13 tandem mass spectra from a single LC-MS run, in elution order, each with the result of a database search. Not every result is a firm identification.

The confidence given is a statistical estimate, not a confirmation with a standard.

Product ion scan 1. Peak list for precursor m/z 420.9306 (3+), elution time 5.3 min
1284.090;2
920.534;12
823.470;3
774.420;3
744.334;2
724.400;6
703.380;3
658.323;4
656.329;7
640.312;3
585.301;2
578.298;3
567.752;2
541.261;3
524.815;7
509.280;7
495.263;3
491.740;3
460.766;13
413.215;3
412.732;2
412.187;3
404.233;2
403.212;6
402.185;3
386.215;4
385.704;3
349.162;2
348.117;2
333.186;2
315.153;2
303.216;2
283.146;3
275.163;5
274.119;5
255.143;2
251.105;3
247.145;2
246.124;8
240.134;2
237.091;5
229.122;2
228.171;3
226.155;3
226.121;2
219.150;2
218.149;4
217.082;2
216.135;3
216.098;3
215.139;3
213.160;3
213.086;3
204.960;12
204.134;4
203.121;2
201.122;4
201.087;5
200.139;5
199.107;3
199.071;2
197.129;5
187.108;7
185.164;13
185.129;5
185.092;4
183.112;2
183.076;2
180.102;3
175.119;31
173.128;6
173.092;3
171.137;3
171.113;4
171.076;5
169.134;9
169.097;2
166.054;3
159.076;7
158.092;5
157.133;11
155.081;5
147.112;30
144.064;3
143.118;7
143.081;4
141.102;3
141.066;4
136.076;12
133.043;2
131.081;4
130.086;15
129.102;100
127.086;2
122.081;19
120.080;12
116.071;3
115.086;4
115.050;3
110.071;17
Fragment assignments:
y1 +K: 147.112
y2 +A: 218.149
y5 +GPH: 509.280
y5(2+): 255.143
y7 +SK: 724.400
y8 +V: 823.470
y9 +P: 920.534
y9(2+): 460.766
y10(2+) +K: 524.815
b2 +IV: 213.160
y1-H2O: 129.102
y1-NH3: 130.086
y2-H2O: 200.139
y2-NH3: 201.122
a2: 185.164
imm. H: 110.071
Proposed peptide: IVKPVSKGPHAK, probability 99%
Calculated monoisotopic mass: 1259.7714 Da; Matched intensity: 39%; Peptide ends: one end was not made by the enzyme

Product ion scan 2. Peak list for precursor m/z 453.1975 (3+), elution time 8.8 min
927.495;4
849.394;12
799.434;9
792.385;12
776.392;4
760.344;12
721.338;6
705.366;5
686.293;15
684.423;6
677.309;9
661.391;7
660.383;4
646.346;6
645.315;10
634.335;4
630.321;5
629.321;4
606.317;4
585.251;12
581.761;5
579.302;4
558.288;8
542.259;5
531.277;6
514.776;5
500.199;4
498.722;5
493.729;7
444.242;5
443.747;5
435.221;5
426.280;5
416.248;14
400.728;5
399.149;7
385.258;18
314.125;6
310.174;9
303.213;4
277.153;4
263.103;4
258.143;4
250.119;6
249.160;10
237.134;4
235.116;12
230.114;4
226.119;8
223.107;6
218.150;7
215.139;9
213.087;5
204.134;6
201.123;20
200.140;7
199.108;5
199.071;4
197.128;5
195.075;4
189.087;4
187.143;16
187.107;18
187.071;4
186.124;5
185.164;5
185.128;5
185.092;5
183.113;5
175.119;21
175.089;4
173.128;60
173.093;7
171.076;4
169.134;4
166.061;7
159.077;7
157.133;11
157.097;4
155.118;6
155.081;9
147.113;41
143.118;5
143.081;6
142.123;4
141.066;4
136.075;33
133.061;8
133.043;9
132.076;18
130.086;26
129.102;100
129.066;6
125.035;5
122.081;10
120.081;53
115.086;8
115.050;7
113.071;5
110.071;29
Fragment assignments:
y1 +K: 147.113
y2 +Y: 310.174
y6: 849.394
y7(2+) +H: 493.729
y8(2+) +P: 542.259
y1-H2O: 129.102
y1-NH3: 130.086
imm. H: 110.071
imm. C(cam): 133.043
imm. Y: 136.075
Proposed peptide: NC[+57.0215]PHHC[+57.0215]EIYK, probability 85% / something unlisted, probability 15%
Calculated monoisotopic mass: 1356.5703 Da; Matched intensity: 27%; Peptide ends: one end was not made by the enzyme

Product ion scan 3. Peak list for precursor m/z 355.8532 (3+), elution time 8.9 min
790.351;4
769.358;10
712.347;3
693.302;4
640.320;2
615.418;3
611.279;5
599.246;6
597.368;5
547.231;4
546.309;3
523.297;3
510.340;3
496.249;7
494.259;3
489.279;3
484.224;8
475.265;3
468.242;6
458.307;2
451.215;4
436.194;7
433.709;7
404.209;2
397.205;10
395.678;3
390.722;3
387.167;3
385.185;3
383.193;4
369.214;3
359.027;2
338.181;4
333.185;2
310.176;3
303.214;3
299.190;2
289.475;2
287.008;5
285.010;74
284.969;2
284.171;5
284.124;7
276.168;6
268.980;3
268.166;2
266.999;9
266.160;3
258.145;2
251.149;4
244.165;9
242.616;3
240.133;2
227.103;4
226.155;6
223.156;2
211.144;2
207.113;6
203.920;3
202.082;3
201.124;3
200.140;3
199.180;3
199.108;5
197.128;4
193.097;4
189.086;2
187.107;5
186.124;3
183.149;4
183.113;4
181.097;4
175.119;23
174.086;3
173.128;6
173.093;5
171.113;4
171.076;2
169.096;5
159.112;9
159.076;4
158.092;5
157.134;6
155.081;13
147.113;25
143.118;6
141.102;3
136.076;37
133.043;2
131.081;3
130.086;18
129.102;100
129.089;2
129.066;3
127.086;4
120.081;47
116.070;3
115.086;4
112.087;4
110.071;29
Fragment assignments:
y1 +R: 175.119
y4 +GHD: 484.224
y4(2+): 242.616
y5 +D: 599.246
y7 +GL: 769.358
y7(2+): 385.185
y8(2+) +P: 433.709
y8(3+): 289.475
b2 +AK: 200.140
y1-NH3: 158.092
b2-NH3: 183.113
b4-NH3(2+): 169.096
imm. H: 110.071
imm. R-NH3: 112.087
Proposed peptide: AKPGLDGHDR, probability 65% / something unlisted, probability 35%

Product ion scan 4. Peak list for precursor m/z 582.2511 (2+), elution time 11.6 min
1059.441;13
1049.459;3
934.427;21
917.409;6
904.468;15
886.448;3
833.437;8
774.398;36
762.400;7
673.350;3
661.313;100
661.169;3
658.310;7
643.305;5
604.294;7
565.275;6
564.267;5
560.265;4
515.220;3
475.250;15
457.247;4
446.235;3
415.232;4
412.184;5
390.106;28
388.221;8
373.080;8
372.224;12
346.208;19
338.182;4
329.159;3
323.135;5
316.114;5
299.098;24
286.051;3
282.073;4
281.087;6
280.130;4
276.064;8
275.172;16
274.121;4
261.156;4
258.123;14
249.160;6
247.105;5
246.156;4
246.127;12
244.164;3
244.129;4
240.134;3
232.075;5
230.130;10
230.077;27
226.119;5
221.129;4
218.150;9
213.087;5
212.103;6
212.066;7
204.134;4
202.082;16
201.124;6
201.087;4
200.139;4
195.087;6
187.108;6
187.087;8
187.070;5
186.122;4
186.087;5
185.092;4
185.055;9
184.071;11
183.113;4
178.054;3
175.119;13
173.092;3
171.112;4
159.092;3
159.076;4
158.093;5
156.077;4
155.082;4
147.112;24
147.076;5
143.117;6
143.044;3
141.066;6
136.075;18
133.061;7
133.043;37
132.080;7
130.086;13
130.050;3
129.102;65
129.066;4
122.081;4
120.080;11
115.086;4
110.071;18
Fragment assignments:
y1 +K: 147.112
y2 +A: 218.150
y3 +G: 275.172
y4 +A: 346.208
y5 +E: 475.250
y6 +E: 604.294
y7 +G: 661.313
y8 +I: 774.398
y9 +C[+57.0215]: 934.427
y10 +D: 1049.459
b2 +ND: 230.077
b3 +C[+57.0215]: 390.106
y1-H2O: 129.102
y1-NH3: 130.086
y2-H2O: 200.139
y2-NH3: 201.124
y7-H2O: 643.305
y9-NH3: 917.409
b2-H2O: 212.066
b3-NH3: 373.080
a2: 202.082
int(GEE): 316.114
imm. C(cam): 133.043
Proposed peptide: NDC[+57.0215]IGEEAGAK, probability 99%
Calculated monoisotopic mass: 1162.4925 Da; Matched intensity: 50%; Peptide ends: one end was not made by the enzyme

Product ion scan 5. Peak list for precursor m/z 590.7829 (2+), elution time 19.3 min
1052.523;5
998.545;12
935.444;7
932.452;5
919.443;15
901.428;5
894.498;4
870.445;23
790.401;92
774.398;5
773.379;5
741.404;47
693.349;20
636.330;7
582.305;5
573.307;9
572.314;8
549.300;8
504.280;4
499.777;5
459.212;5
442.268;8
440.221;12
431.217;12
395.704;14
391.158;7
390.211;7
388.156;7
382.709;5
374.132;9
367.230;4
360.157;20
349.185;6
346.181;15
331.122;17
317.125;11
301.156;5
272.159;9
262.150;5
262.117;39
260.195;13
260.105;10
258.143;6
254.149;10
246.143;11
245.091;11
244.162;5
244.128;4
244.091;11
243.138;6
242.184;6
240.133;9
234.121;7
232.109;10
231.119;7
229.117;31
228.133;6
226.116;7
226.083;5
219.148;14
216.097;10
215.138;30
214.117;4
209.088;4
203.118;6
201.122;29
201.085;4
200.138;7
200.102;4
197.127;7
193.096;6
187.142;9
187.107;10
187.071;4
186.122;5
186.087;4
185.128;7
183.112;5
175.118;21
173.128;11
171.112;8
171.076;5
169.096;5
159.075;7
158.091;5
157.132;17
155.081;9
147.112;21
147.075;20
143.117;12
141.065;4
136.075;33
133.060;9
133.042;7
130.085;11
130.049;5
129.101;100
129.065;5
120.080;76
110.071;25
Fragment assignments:
y1 +R: 175.118
y2 +S: 262.150
y3 +S: 349.185
y5 +SL: 549.300
y6 +S: 636.330
y7 +G: 693.349
y8 +P: 790.401
y8(2+): 395.704
y9 +E: 919.443
b2 +FN: 262.117
b3 +E: 391.158
y1-NH3: 158.091
y8-NH3: 773.379
y9-H2O: 901.428
b2-NH3: 245.091
b3-NH3: 374.132
a2: 234.121
imm. F: 120.080
Proposed peptide: FNEPGSSLSSR, probability 99%
Calculated monoisotopic mass: 1179.5520 Da; Matched intensity: 28%; Peptide ends: one end was not made by the enzyme

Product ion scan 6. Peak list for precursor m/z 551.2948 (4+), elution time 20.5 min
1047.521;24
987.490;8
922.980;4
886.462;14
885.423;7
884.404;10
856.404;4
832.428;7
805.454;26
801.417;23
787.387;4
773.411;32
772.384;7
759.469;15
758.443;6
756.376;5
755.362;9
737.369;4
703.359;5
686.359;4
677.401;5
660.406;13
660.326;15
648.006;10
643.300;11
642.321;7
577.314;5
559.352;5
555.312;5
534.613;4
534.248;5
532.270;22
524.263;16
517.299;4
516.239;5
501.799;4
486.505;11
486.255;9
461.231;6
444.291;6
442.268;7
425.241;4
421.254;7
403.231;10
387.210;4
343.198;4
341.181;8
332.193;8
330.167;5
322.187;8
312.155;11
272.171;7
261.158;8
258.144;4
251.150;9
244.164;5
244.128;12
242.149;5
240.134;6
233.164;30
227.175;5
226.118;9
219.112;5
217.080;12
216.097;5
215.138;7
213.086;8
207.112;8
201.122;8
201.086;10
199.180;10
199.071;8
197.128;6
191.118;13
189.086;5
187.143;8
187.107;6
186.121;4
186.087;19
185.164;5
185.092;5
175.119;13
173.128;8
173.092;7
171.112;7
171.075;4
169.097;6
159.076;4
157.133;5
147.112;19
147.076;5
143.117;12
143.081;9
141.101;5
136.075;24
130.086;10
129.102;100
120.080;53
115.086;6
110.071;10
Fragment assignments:
y1 +K: 147.112
y10: 1047.521
y10(2+): 524.263
y13(2+) +TEK: 703.359
y15(2+) +PV: 801.417
y15(3+): 534.613
y16(3+) +K: 577.314
y17(2+) +D: 922.980
y18(3+) +P: 648.006
y18(4+): 486.255
b2 +IF: 261.158
y1-H2O: 129.102
y1-NH3: 130.086
y2-NH3: 187.107
b6-NH3(2+): 341.181
a2: 233.164
int(PAE[+14.0157]): 312.155
int(VTE): 330.167
int(PVTEK): 555.312
imm. F: 120.080
y18(4+) M+1: 486.505
Proposed peptide: IFPDKPVTEKPAE[+14.0157]TRMGSGK, probability 20% / IFPDKPVTEKPAETR[+14.0157]MGSGK, probability 20% / something unlisted, probability 60%
The peaks do not settle the modification site.

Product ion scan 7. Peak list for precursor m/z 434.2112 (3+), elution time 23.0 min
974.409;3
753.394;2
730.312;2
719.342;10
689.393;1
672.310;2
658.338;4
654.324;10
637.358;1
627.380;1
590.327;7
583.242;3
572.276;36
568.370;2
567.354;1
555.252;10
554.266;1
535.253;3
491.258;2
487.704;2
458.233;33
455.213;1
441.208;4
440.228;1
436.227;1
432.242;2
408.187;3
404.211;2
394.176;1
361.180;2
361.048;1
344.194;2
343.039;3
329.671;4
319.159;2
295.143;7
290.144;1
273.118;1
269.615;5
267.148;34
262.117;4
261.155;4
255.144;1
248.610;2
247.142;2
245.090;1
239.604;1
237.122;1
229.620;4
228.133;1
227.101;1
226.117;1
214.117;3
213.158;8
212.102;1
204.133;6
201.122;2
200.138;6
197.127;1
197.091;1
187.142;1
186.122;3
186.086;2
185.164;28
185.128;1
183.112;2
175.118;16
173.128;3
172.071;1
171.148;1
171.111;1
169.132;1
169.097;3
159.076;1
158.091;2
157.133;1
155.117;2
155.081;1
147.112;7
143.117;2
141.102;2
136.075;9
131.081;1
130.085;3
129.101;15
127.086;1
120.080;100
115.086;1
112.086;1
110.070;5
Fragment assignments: none
Proposed peptide: no reliable match

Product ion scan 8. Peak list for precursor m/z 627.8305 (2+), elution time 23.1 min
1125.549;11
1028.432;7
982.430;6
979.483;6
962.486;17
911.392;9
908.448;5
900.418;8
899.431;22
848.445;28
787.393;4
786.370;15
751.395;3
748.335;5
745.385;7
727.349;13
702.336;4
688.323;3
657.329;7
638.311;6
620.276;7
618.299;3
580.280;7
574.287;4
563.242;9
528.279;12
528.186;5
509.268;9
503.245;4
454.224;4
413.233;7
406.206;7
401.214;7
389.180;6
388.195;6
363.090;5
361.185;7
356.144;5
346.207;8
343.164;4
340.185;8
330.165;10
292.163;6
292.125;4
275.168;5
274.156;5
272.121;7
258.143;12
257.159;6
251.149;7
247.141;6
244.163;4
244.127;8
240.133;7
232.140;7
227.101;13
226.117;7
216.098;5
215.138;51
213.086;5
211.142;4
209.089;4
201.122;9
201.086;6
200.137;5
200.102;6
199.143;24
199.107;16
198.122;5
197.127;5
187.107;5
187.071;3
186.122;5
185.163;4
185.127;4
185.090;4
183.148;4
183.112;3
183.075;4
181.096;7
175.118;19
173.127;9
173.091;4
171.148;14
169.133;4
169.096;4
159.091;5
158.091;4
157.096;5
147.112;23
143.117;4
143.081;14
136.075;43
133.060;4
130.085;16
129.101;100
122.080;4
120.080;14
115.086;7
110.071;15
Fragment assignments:
y1 +K: 147.112
y2 +Q: 275.168
y3 +A: 346.207
y4 +Y: 509.268
y5 +E: 638.311
y6 +L: 751.395
y7 +P: 848.445
y8 +N: 962.486
y9 +Y: 1125.549
b2 +KY: 292.163
b3 +N: 406.206
b6 +PLE: 745.385
b7 +Y: 908.448
b8 +A: 979.483
y1-H2O: 129.101
y1-NH3: 130.085
y2-H2O: 257.159
y2-NH3: 258.143
b2-H2O: 274.156
b3-H2O: 388.195
b3-NH3: 389.180
int(PLE): 340.185
int(NPLE): 454.224
int(PLEY): 503.245
int(PLEYA): 574.287
imm. Y: 136.075
Proposed peptide: KYNPLEYAQK at M+1, probability 99%
Calculated monoisotopic mass: 1252.6452 Da; Matched intensity: 38%

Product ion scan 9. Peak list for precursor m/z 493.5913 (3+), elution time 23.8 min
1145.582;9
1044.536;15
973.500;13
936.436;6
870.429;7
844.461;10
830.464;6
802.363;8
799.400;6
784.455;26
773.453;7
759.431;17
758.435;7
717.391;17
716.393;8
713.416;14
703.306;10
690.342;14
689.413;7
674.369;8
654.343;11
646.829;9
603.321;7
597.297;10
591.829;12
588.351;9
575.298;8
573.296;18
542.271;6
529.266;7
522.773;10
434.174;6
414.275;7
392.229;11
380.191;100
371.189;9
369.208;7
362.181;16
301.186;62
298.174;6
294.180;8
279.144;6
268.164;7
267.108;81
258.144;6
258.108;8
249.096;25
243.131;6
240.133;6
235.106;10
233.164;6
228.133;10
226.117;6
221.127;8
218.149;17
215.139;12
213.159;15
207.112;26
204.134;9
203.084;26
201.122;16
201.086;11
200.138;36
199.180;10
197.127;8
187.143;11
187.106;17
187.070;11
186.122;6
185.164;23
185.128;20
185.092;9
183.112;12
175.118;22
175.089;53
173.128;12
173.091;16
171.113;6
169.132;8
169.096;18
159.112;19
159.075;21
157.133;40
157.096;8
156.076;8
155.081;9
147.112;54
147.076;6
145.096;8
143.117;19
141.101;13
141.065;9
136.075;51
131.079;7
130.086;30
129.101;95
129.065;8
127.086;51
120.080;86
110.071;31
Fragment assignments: none
Proposed peptide: no peptide assigned

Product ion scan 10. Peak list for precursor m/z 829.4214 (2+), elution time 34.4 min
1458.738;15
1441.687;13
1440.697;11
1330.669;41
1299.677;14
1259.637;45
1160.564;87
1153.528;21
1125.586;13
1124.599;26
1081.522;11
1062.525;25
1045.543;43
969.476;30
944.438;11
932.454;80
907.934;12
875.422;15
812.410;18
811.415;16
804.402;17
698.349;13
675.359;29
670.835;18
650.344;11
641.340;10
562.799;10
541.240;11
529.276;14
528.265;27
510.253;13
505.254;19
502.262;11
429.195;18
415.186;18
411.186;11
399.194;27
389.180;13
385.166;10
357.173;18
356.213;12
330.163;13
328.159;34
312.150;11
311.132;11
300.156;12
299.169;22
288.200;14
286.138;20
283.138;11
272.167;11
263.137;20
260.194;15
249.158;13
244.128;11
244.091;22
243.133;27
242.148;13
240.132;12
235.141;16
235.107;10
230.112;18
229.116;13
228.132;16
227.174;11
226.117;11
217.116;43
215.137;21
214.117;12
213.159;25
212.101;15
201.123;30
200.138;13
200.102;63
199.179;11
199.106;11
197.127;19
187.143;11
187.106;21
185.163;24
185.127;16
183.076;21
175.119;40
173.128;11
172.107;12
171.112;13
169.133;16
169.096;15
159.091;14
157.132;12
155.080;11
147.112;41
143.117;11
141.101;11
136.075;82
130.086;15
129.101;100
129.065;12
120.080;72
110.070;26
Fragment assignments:
y1 +R: 175.119
y4 +GLC[+57.0215]: 505.254
y6 +GI: 675.359
y7 +E: 804.402
y9 +GA: 932.454
y10 +L: 1045.543
y11 +D: 1160.564
y12 +V: 1259.637
y13 +A: 1330.669
y14 +Q: 1458.738
b2 +AQ: 200.102
b3 +Q: 328.159
b4 +A: 399.194
y14-NH3: 1441.687
b2-NH3: 183.076
b3-NH3: 311.132
a2: 172.107
int(GIG): 228.132
int(LGA): 242.148
int(AVD): 286.138
int(QAV): 299.169
int(EGI): 300.156
int(DLGA): 357.173
Proposed peptide: AQQAVDLGAEGIGLC[+57.0215]R, probability 99%
Calculated monoisotopic mass: 1656.8254 Da; Matched intensity: 33%; Peptide ends: one end was not made by the enzyme

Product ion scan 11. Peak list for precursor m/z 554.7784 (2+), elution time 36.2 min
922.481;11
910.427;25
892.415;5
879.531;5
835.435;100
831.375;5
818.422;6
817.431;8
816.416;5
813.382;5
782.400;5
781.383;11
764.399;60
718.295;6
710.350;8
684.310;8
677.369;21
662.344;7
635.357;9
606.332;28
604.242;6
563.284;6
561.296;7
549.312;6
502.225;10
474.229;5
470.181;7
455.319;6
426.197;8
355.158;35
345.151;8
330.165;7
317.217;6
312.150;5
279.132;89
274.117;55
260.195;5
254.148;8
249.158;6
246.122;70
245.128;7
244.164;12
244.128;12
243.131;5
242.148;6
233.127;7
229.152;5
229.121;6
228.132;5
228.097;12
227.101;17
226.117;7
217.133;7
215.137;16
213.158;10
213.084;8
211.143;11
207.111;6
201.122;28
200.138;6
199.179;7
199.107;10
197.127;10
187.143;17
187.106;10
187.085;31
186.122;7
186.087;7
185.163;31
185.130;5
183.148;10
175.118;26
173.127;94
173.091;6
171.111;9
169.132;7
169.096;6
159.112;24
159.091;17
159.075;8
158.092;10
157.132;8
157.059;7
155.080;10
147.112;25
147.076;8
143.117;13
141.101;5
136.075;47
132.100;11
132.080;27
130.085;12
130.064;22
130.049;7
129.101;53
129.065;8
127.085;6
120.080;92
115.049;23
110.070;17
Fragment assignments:
y1 +R: 175.118
y5: 549.312
y6 +G: 606.332
y7 +A: 677.369
y8 +S: 764.399
y9 +A: 835.435
b2 +SW: 274.117
b3 +A: 345.151
y1-NH3: 158.092
y9-H2O: 817.431
a2: 246.122
int(AGG): 186.087
int(GGL): 228.132
imm. F: 120.080
imm. W: 159.091
Proposed peptide: SWASAGGLGFR, probability 99%
Calculated monoisotopic mass: 1107.5461 Da; Matched intensity: 31%; Peptide ends: one end was not made by the enzyme

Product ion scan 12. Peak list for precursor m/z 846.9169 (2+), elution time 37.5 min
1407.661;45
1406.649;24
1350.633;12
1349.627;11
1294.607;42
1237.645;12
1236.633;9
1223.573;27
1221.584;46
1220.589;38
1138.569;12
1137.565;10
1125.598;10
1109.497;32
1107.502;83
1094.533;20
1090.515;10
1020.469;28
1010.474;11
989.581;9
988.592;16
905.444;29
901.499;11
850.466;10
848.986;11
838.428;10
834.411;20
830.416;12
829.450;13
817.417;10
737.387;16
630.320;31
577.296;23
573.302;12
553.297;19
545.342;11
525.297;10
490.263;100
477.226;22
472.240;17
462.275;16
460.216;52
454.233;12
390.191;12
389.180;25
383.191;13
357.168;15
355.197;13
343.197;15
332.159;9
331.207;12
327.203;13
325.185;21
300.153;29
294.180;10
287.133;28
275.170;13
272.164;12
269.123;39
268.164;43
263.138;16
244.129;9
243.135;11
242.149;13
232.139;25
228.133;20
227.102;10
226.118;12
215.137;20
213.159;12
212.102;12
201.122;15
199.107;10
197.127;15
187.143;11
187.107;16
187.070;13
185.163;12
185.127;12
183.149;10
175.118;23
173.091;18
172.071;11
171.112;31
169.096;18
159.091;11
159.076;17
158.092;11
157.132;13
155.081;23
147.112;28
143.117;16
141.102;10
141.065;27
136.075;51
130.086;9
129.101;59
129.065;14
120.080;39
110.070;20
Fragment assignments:
y1 +R: 175.118
y2 +G: 232.139
y3 +V: 331.207
y5 +TI: 545.342
y7 +C[+57.0215]E: 834.411
y8 +A: 905.444
y9 +D: 1020.469
y10 +S: 1107.502
y11 +I: 1220.589
y12 +E: 1349.627
y13 +G: 1406.649
b2 +AT: 173.091
b4 +LG: 343.197
b5 +E: 472.240
y1-NH3: 158.092
b2-H2O: 155.081
b3-H2O: 268.164
b4-H2O: 325.185
b5-H2O: 454.233
int(LGE): 300.153
y11 M+1: 1221.584
y12 M+1: 1350.633
y13 M+1: 1407.661
Proposed peptide: ATLGEISDAC[+57.0215]ETIVGR at M+1, probability 99%
Calculated monoisotopic mass: 1690.8196 Da; Matched intensity: 30%

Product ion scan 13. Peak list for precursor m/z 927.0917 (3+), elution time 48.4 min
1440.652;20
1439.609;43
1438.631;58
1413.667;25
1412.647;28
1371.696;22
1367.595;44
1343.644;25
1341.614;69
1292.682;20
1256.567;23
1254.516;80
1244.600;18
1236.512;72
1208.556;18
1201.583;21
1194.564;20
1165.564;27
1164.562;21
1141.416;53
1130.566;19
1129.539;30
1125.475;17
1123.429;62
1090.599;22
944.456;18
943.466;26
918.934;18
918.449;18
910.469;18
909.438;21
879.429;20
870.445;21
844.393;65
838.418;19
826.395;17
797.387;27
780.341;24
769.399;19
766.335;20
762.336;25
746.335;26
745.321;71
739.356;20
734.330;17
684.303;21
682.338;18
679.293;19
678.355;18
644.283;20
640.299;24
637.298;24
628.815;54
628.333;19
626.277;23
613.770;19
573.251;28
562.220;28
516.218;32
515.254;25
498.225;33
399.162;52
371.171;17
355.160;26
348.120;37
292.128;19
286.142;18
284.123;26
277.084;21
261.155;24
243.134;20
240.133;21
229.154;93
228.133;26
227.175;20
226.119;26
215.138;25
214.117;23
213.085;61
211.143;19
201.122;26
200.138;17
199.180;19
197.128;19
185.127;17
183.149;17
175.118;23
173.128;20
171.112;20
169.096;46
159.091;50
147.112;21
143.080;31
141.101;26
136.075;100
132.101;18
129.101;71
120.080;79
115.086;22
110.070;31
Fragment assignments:
y4: 516.218
y5 +G: 573.251
y6 +A: 644.283
y7 +T: 745.321
y8 +V: 844.393
y9 +V: 943.466
y10 +W: 1129.539
y12 +PD: 1341.614
y13 +A: 1412.647
b6: 679.293
b7 +T: 780.341
b11: 1141.416
b12 +L: 1254.516
b13 +I: 1367.595
b13(2+): 684.303
b14 +A: 1438.631
y2-H2O: 201.122
y6-H2O: 626.277
y8-H2O: 826.395
y11-H2O(2+): 613.770
b7-H2O: 762.336
b11-H2O: 1123.429
b11-H2O(2+): 562.220
b12-H2O: 1236.512
int(APD): 284.123
int(GSF): 292.128
int(PDW): 399.162
imm. H: 110.070
imm. F: 120.080
imm. Y: 136.075
imm. W: 159.091
Proposed peptide: SGSFYHTC[+57.0215]GGSLIAPDWVVTAGHC[+57.0215]IS, probability 99%
Calculated monoisotopic mass: 2778.2530 Da; Matched intensity: 43%; Peptide ends: one end was not made by the enzyme

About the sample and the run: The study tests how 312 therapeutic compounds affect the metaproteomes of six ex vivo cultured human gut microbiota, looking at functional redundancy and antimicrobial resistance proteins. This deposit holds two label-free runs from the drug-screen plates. Cleavage enzyme: trypsin. Fragmentation by HCD; spectra measured on Orbitrap Exploris 480.